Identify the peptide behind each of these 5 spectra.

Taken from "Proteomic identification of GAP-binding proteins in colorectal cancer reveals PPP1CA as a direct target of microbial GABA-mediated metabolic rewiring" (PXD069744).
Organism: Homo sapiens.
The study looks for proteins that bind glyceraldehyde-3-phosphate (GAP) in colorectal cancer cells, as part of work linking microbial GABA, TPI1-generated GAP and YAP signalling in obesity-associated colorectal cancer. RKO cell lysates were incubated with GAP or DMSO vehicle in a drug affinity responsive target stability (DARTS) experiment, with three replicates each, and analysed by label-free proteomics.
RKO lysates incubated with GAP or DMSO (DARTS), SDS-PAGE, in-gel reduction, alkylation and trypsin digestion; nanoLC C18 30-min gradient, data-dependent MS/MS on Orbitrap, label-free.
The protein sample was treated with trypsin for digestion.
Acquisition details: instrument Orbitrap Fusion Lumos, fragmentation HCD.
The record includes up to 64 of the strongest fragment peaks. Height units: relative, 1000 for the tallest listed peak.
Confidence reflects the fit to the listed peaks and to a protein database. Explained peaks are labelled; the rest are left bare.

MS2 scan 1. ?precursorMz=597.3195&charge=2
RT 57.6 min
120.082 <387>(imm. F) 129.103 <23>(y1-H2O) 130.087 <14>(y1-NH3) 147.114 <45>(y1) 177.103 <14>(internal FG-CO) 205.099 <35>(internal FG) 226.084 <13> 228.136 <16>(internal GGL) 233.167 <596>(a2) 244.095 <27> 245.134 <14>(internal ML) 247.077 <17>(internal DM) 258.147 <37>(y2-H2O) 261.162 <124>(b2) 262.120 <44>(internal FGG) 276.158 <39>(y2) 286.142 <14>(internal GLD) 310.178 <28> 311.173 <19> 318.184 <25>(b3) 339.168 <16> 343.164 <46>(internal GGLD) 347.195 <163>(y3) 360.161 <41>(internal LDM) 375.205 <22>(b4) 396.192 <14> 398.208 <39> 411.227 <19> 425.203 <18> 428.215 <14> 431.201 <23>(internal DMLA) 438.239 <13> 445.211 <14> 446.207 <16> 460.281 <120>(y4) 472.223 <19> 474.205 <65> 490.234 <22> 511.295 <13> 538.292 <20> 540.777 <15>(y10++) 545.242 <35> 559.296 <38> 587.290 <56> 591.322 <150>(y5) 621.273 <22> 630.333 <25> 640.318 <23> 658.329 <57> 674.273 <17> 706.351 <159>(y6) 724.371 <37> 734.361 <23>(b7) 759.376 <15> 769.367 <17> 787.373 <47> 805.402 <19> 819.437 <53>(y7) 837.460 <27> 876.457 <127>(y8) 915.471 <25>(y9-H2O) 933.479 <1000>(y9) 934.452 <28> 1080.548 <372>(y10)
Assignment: IFGGLDMLAEK (firm, 99%)
Molecular formula: C54H88N12O16S; Intensity explained: 82%; Cleavages seen: 10 of 10; Taxon: Homo sapiens; Order not shown by the fragments: none

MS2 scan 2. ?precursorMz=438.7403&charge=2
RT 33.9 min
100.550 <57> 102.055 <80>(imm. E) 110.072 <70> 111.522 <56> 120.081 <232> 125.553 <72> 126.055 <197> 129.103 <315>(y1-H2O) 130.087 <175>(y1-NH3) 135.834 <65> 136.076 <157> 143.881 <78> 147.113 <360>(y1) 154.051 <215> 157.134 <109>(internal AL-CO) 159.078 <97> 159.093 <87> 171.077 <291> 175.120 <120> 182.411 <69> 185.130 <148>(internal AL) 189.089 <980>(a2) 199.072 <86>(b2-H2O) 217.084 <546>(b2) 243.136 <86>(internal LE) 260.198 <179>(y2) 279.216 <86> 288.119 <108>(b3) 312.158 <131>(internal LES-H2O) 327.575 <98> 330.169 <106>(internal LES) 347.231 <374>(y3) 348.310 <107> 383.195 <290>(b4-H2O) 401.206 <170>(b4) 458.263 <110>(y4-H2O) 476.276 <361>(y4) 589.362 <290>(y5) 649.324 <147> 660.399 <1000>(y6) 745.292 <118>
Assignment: SEALESIK (firm, 99%)
Molecular formula: C37H65N9O15; Intensity explained: 71%; Cleavages seen: 6 of 7; Taxon: Homo sapiens; Order not shown by the fragments: S1-E2

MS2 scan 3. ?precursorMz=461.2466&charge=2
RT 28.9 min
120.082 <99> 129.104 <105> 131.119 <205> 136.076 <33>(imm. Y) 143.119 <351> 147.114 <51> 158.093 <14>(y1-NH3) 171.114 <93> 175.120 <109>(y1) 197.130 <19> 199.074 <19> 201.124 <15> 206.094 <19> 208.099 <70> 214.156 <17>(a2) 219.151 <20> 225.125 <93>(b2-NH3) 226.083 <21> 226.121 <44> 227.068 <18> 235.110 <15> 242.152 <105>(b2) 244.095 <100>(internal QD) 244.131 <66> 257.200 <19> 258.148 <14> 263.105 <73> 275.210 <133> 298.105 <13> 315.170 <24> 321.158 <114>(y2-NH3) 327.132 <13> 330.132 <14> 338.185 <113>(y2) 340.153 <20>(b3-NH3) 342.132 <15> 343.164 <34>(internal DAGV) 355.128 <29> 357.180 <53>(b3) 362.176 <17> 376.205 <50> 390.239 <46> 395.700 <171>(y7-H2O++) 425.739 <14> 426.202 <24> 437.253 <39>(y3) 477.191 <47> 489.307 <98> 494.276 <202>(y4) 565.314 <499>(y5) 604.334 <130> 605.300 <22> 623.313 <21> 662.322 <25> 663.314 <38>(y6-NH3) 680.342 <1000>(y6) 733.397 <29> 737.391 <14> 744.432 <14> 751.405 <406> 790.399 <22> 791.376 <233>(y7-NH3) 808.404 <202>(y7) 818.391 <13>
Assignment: LQDAGVYR (firm, 99%)
Molecular formula: C40H64N12O13; Intensity explained: 55%; Cleavages seen: 7 of 7; Taxon: Homo sapiens; Order not shown by the fragments: none
Another precursor seems to contribute: AVFDVDKK, charge 2, m/z 461.26; its peaks: 147.11 (y1), 171.11 (b2), 275.21 (y2), 390.24 (y3), 489.31 (y4), 604.33 (y5), 751.41 (y6)

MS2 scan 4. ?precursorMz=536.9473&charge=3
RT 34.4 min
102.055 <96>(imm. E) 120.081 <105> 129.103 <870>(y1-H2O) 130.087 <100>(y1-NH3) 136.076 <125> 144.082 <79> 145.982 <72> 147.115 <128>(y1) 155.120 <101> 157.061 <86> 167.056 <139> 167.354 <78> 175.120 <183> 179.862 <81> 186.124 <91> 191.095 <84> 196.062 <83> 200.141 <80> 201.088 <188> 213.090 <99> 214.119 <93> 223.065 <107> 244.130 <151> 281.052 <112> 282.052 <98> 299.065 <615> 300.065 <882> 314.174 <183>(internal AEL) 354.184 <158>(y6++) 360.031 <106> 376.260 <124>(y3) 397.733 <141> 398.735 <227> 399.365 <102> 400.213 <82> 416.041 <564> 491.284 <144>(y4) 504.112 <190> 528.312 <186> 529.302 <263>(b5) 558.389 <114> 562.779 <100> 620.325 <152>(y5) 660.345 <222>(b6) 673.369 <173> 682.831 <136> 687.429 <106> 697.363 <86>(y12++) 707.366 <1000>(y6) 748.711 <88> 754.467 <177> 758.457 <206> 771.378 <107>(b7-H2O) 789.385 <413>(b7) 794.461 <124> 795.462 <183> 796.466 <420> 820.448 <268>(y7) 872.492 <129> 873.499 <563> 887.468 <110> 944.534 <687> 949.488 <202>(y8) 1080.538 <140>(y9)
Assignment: SKAELMEISEDKTK (firm, 99%)
Molecular formula: C67H117N17O26S; Intensity explained: 35%; Cleavages seen: 9 of 13; Taxon: Homo sapiens; Order not shown by the fragments: S1-K2, A3-L5, K12-T13

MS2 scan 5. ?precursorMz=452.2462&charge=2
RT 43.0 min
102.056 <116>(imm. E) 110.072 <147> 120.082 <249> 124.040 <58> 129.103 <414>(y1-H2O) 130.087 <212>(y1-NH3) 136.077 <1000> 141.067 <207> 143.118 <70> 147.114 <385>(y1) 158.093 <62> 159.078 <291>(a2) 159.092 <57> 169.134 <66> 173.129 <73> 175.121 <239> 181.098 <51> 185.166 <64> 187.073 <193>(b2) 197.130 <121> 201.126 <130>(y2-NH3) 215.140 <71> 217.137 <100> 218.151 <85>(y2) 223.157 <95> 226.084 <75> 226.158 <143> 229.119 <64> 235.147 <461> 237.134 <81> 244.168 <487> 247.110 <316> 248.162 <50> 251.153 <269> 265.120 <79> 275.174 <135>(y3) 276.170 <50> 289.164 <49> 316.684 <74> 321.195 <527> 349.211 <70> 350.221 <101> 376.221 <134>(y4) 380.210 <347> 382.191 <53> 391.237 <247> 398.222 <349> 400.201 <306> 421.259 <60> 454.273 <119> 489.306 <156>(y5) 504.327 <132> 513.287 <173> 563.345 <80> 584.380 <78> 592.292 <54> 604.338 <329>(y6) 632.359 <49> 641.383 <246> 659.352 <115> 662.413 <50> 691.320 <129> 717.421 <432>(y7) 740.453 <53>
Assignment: GELDLTGAK (firm, 99%)
Molecular formula: C38H66N10O15; Intensity explained: 27%; Cleavages seen: 7 of 8; Taxon: Homo sapiens; Order not shown by the fragments: G1-E2
Another precursor seems to contribute: YVHLFPK, charge 2, m/z 452.26; its peaks: 244.17 (y2), 391.24 (y3), 400.20 (b3), 513.29 (b4), 641.38 (y5), 740.45 (y6)